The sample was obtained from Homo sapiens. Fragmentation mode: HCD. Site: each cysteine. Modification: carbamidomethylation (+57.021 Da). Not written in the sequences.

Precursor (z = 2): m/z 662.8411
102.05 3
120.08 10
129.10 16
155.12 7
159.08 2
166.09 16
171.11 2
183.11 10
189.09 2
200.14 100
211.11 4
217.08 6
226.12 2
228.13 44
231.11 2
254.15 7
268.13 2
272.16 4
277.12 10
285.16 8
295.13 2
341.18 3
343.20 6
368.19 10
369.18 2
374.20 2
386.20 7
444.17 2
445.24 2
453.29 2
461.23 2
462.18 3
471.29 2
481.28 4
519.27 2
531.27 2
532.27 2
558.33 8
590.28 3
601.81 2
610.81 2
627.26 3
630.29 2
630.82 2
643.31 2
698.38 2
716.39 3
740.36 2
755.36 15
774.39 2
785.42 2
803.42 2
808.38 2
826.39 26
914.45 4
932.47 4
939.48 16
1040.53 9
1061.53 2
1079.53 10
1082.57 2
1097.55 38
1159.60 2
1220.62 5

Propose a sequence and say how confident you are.
NLGTIAKSGTSEF
Confidence: 99%
Next best: nothing close

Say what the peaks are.
immonium E 102.05 | immonium F 120.08 | internal-GT 159.08 | y1 166.09 | internal-LG 171.11 | internal-TS 189.09 | a2 200.14 | b2-NH3 211.11 | internal-SE 217.08 | b2 228.13 | internal-LGT-H2O 254.15 | b3-NH3 268.13 | internal-LGT 272.16 | y2-H2O 277.12 | b3 285.16 | y2 295.13 | internal-GTIA 343.20 | b4-H2O 368.19 | b4-NH3 369.18 | internal-KSGT 374.20 | b4 386.20 | b5-H2O 481.28 | y6 627.26 | y7 755.36 | y8-H2O 808.38 | y8 826.39 | y9 939.48 | y10 1040.53 | y11-H2O 1079.53 | y11 1097.55 | b12 1159.60

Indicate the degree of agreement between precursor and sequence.
The expected m/z is 662.8408, making the error +0.5 ppm.

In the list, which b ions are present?
b2, b3, b4 and b12.

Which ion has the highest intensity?
The peak at m/z 200.14 is assigned to a2, which represents the first 2 residues (NL), charge 1+, minus CO.

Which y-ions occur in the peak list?
y1, y2, y6, y7, y8, y9, y10 and y11.